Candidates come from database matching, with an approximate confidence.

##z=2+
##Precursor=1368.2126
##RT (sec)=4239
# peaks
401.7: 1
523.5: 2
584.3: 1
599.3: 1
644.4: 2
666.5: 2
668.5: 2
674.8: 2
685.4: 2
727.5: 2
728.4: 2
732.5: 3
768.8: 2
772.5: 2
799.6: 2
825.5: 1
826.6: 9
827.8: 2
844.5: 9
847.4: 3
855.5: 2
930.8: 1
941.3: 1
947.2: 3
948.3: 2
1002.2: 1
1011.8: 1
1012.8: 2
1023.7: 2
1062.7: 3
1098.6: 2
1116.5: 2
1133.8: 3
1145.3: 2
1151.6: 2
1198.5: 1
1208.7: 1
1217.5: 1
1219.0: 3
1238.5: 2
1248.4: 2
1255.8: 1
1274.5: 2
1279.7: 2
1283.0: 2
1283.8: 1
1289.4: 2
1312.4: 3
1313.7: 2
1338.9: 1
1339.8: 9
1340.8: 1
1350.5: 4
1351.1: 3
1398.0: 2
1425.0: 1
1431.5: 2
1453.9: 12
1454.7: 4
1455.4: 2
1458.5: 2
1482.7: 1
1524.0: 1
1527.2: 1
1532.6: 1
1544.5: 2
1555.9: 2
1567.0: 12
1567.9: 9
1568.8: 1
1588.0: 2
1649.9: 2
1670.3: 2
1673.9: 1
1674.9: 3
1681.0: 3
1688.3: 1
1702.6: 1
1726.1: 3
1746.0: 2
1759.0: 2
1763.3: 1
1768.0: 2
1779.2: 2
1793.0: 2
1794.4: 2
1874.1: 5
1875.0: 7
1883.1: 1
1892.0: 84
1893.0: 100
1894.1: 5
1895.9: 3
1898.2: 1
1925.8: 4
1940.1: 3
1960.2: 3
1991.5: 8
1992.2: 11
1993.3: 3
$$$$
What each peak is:
732.5  y6
1339.8  y11
1453.9  y12 +N
1567.0  y13 +L
1892.0  y16 +PDI
1133.8  y20(2+)
844.5  b9
1726.1  b17
1874.1  y16-H2O
1875.0  y16-NH3
826.6  b9-H2O
827.8  b9-H2O iso1
1340.8  y11 iso1
1454.7  y12 iso1
1567.9  y13 iso1
1893.0  y16 iso1
ID: IQ[+0.9840]GIGAGFVPDILNTEVYDEIFPVK
How sure: more likely than not
Observed mass: 2734.411 Da

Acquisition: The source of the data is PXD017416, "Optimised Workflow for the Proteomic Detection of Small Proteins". Source species: Bacillus subtilis subsp. subtilis str. 168. Recorded for this sample: strain: 168 trp+; material: cells (intracellular proteins); extract: Lys-C digest; method: LTQ Orbitrap Elite, CID. Peptide fragmentation: CID. The fragment scans are low resolution (about ±0.5 m/z).